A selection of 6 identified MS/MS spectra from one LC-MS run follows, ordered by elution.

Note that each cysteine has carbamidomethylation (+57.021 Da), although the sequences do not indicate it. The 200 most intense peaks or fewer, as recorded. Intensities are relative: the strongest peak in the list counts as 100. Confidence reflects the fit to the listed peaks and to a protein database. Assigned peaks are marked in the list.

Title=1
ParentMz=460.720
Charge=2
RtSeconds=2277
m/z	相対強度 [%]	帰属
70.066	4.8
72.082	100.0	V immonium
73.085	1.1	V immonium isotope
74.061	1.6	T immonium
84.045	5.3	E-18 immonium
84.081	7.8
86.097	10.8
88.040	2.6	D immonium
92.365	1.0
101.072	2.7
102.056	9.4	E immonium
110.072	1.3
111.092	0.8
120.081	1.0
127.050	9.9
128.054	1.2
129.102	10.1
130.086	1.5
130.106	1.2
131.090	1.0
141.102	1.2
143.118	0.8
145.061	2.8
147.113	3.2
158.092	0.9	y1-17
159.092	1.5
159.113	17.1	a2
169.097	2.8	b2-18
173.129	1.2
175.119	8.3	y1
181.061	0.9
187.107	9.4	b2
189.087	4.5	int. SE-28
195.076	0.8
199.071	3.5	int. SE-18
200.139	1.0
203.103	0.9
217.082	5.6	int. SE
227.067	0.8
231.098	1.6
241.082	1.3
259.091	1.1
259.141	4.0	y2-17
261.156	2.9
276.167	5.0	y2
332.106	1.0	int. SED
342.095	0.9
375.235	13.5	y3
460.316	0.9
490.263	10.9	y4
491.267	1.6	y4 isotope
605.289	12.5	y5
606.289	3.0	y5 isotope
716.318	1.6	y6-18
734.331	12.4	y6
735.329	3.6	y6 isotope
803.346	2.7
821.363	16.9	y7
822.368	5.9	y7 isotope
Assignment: VSEDDVTR
Assignment confidence: high, 99%
Alternative assignments: none
Modified residues: none; Bonds covered: 7 of 7; Neutral mass: 919.425 Da

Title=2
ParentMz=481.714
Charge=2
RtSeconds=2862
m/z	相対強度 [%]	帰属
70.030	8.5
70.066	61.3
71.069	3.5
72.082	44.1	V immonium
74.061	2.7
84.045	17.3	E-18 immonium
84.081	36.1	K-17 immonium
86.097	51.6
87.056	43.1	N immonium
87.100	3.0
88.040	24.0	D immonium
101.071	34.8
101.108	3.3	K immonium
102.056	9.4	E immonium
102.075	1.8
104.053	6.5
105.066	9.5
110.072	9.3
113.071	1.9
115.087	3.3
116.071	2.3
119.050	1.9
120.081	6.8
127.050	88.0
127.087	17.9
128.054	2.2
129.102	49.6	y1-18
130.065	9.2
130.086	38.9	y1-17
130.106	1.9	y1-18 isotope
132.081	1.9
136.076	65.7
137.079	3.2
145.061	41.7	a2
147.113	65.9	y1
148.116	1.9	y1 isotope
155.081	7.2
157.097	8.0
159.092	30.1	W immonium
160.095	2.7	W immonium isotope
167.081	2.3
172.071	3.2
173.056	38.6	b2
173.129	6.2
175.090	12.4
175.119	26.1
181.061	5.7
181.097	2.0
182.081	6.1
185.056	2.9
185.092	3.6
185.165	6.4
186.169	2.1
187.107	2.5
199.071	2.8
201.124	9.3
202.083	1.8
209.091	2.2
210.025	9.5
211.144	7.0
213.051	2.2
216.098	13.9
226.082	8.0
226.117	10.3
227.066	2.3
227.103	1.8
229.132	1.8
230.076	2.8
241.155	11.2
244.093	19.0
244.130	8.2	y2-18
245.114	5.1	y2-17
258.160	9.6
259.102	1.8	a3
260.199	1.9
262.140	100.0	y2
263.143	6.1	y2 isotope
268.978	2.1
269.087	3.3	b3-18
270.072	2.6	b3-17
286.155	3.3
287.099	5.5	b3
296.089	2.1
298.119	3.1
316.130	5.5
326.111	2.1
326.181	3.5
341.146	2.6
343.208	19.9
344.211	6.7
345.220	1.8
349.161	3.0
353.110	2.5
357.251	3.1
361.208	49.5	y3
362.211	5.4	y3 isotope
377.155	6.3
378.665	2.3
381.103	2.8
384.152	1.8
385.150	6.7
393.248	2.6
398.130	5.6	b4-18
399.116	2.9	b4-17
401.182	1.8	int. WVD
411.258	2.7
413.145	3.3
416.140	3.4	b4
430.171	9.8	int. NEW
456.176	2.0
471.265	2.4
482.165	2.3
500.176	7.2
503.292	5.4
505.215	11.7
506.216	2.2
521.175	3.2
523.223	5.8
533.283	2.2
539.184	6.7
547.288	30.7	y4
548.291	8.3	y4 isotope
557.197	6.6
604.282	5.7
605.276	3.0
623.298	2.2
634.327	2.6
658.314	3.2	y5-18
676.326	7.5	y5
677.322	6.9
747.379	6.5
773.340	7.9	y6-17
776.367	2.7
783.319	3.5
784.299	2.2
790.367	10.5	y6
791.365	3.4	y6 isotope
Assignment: GDNEWVDK
Assignment confidence: high, 99%
Alternative assignments: none
Modified residues: none; Bonds covered: 6 of 7; Neutral mass: 961.413 Da
Probably mixed in: EAGHQVPSYQPAR, 3+, precursor 480.57. Ions: y1 175.119, y3 343.208, y4 471.265, b5 523.223, y5 634.327

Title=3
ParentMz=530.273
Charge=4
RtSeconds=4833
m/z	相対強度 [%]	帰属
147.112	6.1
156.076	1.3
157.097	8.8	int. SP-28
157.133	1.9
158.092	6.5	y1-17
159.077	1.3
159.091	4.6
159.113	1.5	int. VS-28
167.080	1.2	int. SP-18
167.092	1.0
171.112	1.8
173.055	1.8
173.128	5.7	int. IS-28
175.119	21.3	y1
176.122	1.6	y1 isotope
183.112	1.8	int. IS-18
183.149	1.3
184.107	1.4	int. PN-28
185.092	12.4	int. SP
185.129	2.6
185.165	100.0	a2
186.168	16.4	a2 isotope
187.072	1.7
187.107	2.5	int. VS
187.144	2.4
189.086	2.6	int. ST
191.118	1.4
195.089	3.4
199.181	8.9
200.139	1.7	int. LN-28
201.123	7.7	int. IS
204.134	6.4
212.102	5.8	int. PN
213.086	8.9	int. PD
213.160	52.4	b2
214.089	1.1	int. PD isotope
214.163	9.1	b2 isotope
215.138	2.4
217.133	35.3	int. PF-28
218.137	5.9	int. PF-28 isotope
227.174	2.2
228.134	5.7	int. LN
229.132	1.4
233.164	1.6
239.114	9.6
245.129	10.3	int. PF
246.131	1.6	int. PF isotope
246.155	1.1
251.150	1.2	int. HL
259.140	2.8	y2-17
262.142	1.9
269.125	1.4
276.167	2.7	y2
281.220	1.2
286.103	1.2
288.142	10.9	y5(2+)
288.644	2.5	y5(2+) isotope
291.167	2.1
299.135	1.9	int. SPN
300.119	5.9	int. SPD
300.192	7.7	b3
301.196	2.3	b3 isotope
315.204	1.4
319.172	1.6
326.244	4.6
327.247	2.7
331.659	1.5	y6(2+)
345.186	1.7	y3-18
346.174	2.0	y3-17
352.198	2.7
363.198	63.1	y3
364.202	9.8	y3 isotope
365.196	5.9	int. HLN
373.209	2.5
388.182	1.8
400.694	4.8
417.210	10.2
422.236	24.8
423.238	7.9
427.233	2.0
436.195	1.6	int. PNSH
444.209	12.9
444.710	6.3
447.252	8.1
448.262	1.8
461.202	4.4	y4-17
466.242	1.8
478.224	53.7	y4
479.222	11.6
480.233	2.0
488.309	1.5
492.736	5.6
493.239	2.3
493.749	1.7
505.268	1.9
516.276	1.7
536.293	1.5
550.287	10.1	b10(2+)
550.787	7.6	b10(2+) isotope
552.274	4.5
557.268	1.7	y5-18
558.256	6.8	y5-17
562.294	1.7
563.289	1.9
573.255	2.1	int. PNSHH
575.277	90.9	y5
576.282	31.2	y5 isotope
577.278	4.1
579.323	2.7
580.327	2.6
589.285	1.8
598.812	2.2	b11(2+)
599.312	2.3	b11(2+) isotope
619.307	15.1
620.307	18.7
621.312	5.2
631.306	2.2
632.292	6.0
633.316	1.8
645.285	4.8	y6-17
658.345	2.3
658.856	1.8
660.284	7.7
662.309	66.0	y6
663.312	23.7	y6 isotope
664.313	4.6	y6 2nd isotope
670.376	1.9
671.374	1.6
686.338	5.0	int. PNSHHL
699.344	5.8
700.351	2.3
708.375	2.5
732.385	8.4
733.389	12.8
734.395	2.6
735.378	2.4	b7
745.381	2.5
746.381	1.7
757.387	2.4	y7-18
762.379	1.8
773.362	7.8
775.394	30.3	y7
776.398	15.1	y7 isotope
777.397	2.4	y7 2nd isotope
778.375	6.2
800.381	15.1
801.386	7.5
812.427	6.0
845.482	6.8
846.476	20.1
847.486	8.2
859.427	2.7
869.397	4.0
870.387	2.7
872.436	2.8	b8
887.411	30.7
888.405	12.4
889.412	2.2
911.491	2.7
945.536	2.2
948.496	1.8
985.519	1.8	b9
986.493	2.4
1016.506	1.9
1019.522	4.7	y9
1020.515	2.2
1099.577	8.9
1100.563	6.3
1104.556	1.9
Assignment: LVSPNSHHLNPFISPDSTR
Assignment confidence: high, 99%
Alternative assignments: none
Modified residues: none; Bonds covered: 14 of 18; Neutral mass: 2117.063 Da

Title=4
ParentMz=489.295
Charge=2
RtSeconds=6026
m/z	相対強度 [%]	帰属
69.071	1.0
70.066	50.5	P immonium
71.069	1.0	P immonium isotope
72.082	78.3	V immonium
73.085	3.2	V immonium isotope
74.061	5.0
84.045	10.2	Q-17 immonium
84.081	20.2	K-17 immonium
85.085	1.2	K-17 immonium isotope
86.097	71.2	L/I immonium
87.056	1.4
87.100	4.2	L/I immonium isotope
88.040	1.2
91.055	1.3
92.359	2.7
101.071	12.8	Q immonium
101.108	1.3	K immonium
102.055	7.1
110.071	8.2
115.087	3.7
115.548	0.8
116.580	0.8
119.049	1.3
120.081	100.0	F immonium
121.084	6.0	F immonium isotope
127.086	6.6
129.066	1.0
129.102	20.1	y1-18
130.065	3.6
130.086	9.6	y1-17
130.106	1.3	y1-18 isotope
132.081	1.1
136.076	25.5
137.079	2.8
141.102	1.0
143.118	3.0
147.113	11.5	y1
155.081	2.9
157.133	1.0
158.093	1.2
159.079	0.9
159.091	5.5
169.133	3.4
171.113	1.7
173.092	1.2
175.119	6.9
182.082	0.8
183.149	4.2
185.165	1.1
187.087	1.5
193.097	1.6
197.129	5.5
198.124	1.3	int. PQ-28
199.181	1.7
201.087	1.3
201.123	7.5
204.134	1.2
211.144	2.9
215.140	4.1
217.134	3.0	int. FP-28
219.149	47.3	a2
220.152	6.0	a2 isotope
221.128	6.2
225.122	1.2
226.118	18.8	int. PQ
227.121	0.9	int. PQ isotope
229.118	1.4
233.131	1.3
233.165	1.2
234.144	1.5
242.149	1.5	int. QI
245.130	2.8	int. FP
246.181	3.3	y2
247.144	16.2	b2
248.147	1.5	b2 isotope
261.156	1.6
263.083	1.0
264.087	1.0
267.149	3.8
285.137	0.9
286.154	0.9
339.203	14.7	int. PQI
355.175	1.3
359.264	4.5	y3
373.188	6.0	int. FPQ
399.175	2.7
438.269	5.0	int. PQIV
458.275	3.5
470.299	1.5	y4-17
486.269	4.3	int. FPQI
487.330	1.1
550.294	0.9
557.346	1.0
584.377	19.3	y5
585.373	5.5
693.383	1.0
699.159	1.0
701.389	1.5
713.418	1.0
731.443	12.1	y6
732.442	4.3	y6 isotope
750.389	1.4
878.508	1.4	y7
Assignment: VFFPQIVK
Assignment confidence: high, 99%
Alternative assignments: none
Modified residues: none; Bonds covered: 6 of 7; Neutral mass: 976.575 Da

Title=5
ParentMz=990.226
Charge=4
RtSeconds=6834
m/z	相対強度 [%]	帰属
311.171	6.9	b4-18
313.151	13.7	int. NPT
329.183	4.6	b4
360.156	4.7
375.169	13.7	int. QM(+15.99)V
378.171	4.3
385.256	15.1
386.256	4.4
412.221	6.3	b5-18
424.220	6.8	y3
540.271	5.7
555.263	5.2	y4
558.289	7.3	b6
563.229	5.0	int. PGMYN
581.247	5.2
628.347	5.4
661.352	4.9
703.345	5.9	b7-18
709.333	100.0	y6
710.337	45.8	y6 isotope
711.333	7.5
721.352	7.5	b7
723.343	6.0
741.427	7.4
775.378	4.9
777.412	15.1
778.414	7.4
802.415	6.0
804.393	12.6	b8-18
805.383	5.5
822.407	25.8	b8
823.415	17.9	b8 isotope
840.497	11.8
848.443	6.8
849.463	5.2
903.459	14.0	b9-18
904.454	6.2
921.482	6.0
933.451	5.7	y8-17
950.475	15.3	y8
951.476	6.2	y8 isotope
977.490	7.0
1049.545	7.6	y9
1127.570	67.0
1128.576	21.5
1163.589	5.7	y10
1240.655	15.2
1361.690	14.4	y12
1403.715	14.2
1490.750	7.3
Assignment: LGGTTQYTVNNQM(+15.99)VNATLM(+15.99)NIADNPTNVQLPGMYNK
Assignment confidence: fairly high, 90%
Alternative assignments: none
Modified residues: oxidation on M13 and oxidation on M19; Bonds covered: 11 of 35; Neutral mass: 3956.875 Da

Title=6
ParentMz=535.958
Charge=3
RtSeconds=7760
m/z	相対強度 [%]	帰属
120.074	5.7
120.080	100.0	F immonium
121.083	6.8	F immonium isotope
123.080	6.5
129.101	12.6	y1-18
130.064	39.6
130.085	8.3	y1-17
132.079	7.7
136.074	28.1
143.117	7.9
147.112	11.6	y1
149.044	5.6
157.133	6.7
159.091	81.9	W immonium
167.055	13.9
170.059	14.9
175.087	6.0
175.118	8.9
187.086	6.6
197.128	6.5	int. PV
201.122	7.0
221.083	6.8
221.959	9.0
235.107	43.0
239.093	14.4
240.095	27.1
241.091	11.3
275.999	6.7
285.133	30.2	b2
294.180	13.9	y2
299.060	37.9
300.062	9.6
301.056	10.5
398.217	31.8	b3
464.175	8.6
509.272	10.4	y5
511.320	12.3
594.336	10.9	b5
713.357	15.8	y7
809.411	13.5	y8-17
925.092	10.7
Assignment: FHLPVWLGFGSAFK
Assignment confidence: high, 99%
Alternative assignments: none
Modified residues: none; Bonds covered: 7 of 13; Neutral mass: 1604.852 Da

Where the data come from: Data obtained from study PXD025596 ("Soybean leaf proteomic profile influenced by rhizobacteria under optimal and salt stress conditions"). Sample origin: Glycine max. Soybean seeds were inoculated with the rhizobacteria Rhizobium sp. SL42, Hydrogenophaga sp. SL48, or both, with or without Bradyrhizobium japonicum, and grown under optimal or 150 mM NaCl conditions. Leaf proteomes were compared between inoculated and control plants to study growth promotion and salt stress responses. Experimental condition: material: leaf; setting: growth chamber, vermiculite; time: 28 days after planting. Digestion: trypsin. Which instrument? Q Exactive HF.